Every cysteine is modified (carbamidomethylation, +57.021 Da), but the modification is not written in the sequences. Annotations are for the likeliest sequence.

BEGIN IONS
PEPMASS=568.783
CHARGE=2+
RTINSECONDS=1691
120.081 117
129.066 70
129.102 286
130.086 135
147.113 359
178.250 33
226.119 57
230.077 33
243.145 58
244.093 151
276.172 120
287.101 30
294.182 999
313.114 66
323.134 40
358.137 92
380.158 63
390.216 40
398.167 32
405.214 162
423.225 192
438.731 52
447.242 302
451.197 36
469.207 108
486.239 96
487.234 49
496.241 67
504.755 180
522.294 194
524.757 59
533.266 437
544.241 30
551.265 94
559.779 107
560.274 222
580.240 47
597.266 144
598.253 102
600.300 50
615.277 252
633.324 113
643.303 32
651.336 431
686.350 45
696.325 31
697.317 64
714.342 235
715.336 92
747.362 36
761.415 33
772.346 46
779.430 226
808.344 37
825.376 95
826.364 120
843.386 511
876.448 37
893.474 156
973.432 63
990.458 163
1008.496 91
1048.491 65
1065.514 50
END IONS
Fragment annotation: 147.11 y1 | 294.18 y2 | 423.23 y3 | 522.29 y4 | 651.34 y5 | 779.43 y6 | 390.22 y6++ | 893.47 y7 | 447.24 y7++ | 1008.50 y8 | 504.76 y8++ | 1065.51 y9 | 533.27 y9++ | 129.07 b2 | 244.09 b3 | 358.14 b4 | 615.28 b6 | 714.34 b7 | 843.39 b8 | 990.46 b9 | 129.10 y1-H2O | 130.09 y1-NH3 | 276.17 y2-H2O | 405.21 y3-H2O | 633.32 y5-H2O | 761.42 y6-H2O | 876.45 y7-NH3 | 438.73 y7-NH3++ | 496.24 y8-NH3++ | 1048.49 y9-NH3 | 524.76 y9-NH3++ | 469.21 b5-NH3 | 597.27 b6-H2O | 598.25 b6-NH3 | 697.32 b7-NH3 | 825.38 b8-H2O | 826.36 b8-NH3 | 973.43 b9-NH3 | 686.35 a7 | 559.78 parent-H2O++ | 560.27 parent-NH3++ | 230.08 internal DN | 243.15 internal NK | 287.10 internal GDN | 120.08 immonium F
ID: AGDNKEVEFK (high)
Modifications: none | Elemental formula: C49H77N13O18 | Calculated mass: 1135.5510 Da | Explained intensity: 89% | Bonds covered: 9 of 9 | Protein: Probable voltage-dependent anion-selective channel (vdac-1, Q21752) | Protein's organism: Caenorhabditis elegans | Measured neutral mass: 1135.551 Da

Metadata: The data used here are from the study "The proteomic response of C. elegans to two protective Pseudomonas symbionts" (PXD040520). The sample was taken from Caenorhabditis elegans. Conditions of this sample: material: whole body; genotype: wild type; treatment: Escherichia coli OP50 (control); time: 12 h post L4 (young adult); medium: peptone-free medium plates. Digestion protease: trypsin. For these measurements the instrument was Orbitrap Fusion Lumos and fragmentation was done by HCD.